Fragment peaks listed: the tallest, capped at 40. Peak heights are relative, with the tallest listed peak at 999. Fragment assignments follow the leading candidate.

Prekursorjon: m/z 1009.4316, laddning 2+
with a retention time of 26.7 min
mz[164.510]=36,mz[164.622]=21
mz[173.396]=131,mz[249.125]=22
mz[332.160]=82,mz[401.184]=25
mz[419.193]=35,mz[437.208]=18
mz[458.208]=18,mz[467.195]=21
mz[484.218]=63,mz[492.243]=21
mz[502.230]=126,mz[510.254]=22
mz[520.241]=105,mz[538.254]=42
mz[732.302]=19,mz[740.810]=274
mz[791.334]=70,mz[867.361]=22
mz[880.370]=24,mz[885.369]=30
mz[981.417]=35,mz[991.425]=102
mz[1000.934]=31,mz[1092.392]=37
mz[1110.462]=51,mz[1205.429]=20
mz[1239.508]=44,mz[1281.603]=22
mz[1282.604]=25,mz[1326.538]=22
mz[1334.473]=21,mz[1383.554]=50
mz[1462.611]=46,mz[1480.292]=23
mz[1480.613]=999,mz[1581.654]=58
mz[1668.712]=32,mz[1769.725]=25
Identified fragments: 249.125 b2 | 332.160 b3-H2O | 419.193 b4-H2O | 437.208 b4 | 510.254 a5 | 520.241 b5-H2O | 538.254 b5 | 732.302 y13-NH3++ | 740.810 y13++ | 791.334 y14++ | 880.370 y7 | 885.369 y16++ | 981.417 y8 | 1000.934 prec-NH3++ | 1110.462 y9 | 1239.508 y10 | 1326.538 y11 | 1383.554 y12 | 1462.611 y13-H2O | 1480.613 y13 | 1581.654 y14 | 1668.712 y15 | 1769.725 y16
Putative peptide: FTTSTPGSEETC(+57.02)ESDIEK, probability 99%
Modifications: carbamidomethylation on C12; Precursor error: +0.8 ppm; Share of listed intensity explained: 74%; Bond coverage: 10 of 17; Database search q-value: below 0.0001; From protein: WD40-like Beta Propeller Repeat protein (FEAC_03170, A0A0D8FXK3); Protein positions: 93-110; Species: Ferrimicrobium acidiphilum; Termini: one end was not made by the enzyme

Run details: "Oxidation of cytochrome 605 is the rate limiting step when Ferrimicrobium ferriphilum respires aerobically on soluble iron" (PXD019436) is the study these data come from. The specimen is from Ferrimicrobium acidiphilum DSM 19497. Sample conditions: run type: fraction series; strain: DSM 19497; material: cells; fraction: basic reverse phase fraction 02. Proteolysis: trypsin. Measured on Orbitrap Fusion (HCD).